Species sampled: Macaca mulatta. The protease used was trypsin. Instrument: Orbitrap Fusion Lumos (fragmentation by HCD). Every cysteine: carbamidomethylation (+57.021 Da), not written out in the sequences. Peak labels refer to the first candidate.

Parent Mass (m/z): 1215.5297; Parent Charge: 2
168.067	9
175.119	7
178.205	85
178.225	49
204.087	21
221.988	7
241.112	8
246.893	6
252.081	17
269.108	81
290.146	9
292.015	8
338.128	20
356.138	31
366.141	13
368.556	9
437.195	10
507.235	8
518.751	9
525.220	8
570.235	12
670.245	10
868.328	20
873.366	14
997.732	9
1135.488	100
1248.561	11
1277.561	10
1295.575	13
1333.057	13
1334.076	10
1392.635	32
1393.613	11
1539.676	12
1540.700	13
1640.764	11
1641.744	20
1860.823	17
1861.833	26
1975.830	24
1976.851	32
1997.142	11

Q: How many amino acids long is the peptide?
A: 22 amino acid residues.

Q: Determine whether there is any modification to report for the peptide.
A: Yes - deamidation on N5.

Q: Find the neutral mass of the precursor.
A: 2429.045 Da, obtained as 2 × (m/z − 1.00728).

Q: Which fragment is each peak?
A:
1135.488: y10
269.108: b2
1392.635: b13
356.138: b3
1861.833: y17 M+1
1975.830: y18
868.328: y7
338.128: b3-H2O
1860.823: y17
873.366: b8-H2O
1295.575: b12
1539.676: y14
570.235: b5
1248.561: y11
1277.561: b12-H2O
437.195: b4-H2O
290.146: y2
241.112: a2
175.119: y1

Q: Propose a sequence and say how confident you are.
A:
* MHSVN(+0.98)GYTFGSLPGLSMCAEDR, probability 0.99

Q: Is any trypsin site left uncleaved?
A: It has none.

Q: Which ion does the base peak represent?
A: The m/z 1135.488 peak is y10, meaning the last 10 residues (PGLSMCAEDR), charge 1+.

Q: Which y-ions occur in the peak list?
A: y1, y2, y7, y10, y11, y14, y17 and y18.

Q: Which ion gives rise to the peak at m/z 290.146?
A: You are looking at y2 at m/z 290.146, which corresponds to the last 2 residues (DR), charge 1+.